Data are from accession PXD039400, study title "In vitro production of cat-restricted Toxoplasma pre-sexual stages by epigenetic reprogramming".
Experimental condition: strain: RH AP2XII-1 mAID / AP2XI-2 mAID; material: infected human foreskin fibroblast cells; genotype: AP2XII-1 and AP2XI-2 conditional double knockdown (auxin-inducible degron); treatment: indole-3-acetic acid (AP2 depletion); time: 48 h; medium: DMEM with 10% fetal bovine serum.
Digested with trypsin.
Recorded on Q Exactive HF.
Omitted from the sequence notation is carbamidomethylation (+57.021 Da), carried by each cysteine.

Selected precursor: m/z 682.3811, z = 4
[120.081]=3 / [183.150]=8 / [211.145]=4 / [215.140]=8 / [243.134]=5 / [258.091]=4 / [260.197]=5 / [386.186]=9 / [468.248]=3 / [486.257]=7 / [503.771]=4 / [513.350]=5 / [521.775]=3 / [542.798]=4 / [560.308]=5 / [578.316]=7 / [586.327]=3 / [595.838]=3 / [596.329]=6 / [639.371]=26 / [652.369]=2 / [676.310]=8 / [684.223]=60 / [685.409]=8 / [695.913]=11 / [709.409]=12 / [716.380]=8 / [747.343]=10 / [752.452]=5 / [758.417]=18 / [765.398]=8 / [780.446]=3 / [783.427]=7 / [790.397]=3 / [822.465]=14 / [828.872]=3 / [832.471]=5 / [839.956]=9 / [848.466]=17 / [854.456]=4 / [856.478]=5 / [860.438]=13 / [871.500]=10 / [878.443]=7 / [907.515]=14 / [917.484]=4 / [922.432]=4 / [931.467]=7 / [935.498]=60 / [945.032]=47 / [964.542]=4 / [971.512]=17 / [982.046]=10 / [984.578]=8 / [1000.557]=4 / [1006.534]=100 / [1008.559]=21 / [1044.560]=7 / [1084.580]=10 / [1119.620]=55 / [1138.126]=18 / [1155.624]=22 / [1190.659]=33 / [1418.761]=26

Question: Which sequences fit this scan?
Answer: LEPLPCKPILFDLALASYGRPDLK [99%]

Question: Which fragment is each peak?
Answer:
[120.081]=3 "F immonium" / [183.150]=8 "int(PL-CO)" / [211.145]=4 "int(PL)" / [215.140]=8 "a2" / [243.134]=5 "b2" / [258.091]=4 "int(PC)" / [260.197]=5 "y2" / [386.186]=9 "int(PCK)" / [468.248]=3 "b8++" / [486.257]=7 "?" / [503.771]=4 "y9++" / [513.350]=5 "?" / [521.775]=3 "?" / [542.798]=4 "?" / [560.308]=5 "y10++" / [578.316]=7 "?" / [586.327]=3 "int(PILFD)" / [595.838]=3 "y11++" / [596.329]=6 "?" / [639.371]=26 "?" / [652.369]=2 "y12++" / [676.310]=8 "?" / [684.223]=60 "?" / [685.409]=8 "y6" / [695.913]=11 "?" / [709.409]=12 "int(PCKPIL)" / [716.380]=8 "?" / [747.343]=10 "?" / [752.452]=5 "?" / [758.417]=18 "?" / [765.398]=8 "?" / [780.446]=3 "?" / [783.427]=7 "y14++" / [790.397]=3 "?" / [822.465]=14 "?" / [828.872]=3 "?" / [832.471]=5 "?" / [839.956]=9 "y15++" / [848.466]=17 "y7" / [854.456]=4 "?" / [856.478]=5 "?" / [860.438]=13 "?" / [871.500]=10 "?" / [878.443]=7 "?" / [907.515]=14 "a8" / [917.484]=4 "b8-H2O" / [922.432]=4 "?" / [931.467]=7 "?" / [935.498]=60 "b8" / [945.032]=47 "y17++" / [964.542]=4 "?" / [971.512]=17 "?" / [982.046]=10 "?" / [984.578]=8 "?" / [1000.557]=4 "y18-NH3++" / [1006.534]=100 "y9" / [1008.559]=21 "?" / [1044.560]=7 "?" / [1084.580]=10 "?" / [1119.620]=55 "y10" / [1138.126]=18 "?" / [1155.624]=22 "?" / [1190.659]=33 "y11" / [1418.761]=26 "y13"

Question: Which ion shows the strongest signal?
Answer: m/z 1006.534 is y9: the last 9 residues (ASYGRPDLK), charge 1+.

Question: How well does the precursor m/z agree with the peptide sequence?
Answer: We calculate m/z 682.3792, so the error is +2.8 ppm.

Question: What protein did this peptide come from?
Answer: Signal recognition particle subunit SRP68 (BN1205_076480, A0A0F7UWW5, Toxoplasma gondii), residues 633 to 656.

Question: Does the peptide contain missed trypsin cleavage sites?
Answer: No.